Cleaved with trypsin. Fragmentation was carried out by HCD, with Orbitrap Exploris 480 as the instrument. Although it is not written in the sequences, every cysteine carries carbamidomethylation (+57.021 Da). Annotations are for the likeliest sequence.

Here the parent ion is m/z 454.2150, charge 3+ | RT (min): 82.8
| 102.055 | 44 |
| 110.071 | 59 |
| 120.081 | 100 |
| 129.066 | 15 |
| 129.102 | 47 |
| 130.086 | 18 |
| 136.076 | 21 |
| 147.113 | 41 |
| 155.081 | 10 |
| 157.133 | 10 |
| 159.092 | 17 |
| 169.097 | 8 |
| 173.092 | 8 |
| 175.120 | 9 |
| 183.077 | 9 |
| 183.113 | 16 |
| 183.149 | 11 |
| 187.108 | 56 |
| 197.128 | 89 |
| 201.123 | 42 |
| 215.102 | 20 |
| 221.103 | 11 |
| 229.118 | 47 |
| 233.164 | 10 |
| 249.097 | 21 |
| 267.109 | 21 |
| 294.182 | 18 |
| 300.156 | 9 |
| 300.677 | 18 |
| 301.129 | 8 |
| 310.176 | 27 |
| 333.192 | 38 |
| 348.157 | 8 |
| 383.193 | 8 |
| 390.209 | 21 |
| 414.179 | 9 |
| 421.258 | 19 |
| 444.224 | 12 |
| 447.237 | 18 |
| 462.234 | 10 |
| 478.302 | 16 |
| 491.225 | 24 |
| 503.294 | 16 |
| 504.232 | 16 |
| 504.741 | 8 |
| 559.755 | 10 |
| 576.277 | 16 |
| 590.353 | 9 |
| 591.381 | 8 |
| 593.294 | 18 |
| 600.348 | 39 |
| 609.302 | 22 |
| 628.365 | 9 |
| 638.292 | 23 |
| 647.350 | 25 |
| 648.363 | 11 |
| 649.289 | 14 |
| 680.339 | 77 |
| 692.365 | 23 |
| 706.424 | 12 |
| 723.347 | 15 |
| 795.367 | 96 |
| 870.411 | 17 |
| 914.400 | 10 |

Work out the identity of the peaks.
imm F (120.081), a2 (197.128), imm H (110.071), y1-H2O (129.102), imm E (102.055), y1 (147.113), y2 (310.176), b4 (491.225), b5 (638.292), imm Y (136.076), y1-NH3 (130.086), y3 (447.237), y6 (870.411), y4 (576.277), y5 (723.347), y8-H2O(2+) (559.755), b7 (914.400), internal EHF (414.179)

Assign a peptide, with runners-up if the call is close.
(pyro)-QIEHFFEHYK (prob. 99%)
Further peaks fit a co-eluting peptide: HAVLPELPLASGR (3+), giving y1 (175.120), y4 (390.209), b4 (421.258), y5 (503.294), y6 (600.348), b6 (647.350)